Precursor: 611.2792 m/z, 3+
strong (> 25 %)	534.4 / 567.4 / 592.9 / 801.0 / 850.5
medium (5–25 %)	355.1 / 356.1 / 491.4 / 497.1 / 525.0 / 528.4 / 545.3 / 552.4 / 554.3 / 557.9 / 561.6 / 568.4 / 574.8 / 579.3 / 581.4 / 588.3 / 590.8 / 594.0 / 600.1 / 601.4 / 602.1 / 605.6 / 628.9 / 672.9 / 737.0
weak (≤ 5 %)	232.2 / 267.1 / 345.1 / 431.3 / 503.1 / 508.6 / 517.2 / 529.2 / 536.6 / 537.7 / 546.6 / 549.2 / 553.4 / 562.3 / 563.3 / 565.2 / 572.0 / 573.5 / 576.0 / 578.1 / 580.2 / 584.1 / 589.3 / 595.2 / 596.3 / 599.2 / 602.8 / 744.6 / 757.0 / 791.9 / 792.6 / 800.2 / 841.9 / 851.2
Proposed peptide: [TMT6plex]-DNHHQGSHSDGAQVN (confidence 99%)
Theoretical neutral mass: 1830.8196 Da
Intensity explained: 46%
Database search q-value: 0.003
Observed mass: 1830.816 Da
Assignments: y2 at 232.2, b1 at 345.1, b13^3+ at 534.4, b14^3+ at 567.4, b3-17 at 579.3, b3-17 M+1 at 580.2, b10^2+ at 672.9, b12^2+ at 737.0, b13^2+ at 801.0, b14^2+ at 850.5

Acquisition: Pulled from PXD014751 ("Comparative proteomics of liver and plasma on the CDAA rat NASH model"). The sample derives from Rattus norvegicus. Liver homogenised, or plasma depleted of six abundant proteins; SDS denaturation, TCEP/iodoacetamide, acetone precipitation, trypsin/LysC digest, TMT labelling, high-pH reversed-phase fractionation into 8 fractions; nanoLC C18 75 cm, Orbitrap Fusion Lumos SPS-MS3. The sample: strain: Han Wistar (RjHan:WI); time: 12 weeks on diet; diet: CDAA and CSAA animals mixed in one TMT plex. The peptides come from proteins digested with trypsin. The instrument in this experiment was Orbitrap Fusion Lumos; ions were fragmented by CID. Expect fragment mass errors of up to 0.5 m/z.